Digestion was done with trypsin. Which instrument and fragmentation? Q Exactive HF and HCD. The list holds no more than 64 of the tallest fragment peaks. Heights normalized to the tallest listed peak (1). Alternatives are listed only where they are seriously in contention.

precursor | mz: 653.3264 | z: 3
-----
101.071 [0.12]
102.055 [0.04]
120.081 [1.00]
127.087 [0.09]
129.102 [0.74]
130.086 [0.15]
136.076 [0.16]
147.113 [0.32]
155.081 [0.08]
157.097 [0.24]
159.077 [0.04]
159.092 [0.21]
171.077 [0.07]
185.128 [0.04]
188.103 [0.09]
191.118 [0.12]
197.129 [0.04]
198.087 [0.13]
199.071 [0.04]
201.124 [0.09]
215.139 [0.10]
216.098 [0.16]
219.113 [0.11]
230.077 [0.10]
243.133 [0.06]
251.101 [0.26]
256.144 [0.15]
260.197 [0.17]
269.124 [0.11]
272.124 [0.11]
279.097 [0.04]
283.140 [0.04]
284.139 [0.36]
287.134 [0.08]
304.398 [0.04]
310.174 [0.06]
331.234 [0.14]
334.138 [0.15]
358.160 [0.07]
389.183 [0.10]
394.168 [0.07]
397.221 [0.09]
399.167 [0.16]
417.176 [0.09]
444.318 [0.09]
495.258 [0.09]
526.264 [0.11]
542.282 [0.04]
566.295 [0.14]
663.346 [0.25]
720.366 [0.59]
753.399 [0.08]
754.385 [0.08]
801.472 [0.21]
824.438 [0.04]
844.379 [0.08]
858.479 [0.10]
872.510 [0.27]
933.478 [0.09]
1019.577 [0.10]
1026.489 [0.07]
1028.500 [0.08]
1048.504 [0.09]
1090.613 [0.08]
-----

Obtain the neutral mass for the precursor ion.
With 1.00728 as the proton mass, (m/z − 1.00728) × 3 = 1956.957 Da.

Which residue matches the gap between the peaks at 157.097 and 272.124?
Observed difference: 115.027. Matching residue: aspartate (D). Residue mass: 115.027.

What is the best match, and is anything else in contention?
GVDPWIEIDGGVGPANAYK
Confidence in the match: very strong, 99%

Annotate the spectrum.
[(102.055, "E immonium"), (129.102, "a2"), (130.086, "y1-NH3"), (136.076, "Y immonium"), (147.113, "y1"), (157.097, "b2"), (159.092, "W immonium"), (230.077, "int(DGG)"), (272.124, "b3"), (283.140, "int(PAN)"), (310.174, "y2"), (358.160, "int(EID)"), (397.221, "int(PWI)"), (399.167, "int(DPW)"), (495.258, "y4"), (526.264, "int(PWIE)"), (566.295, "y5"), (663.346, "y6"), (720.366, "y7"), (933.478, "y10"), (1048.504, "y11")]

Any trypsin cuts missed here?
None present.

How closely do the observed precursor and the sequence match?
By calculation the m/z is 653.3267, which means an error of -0.4 ppm.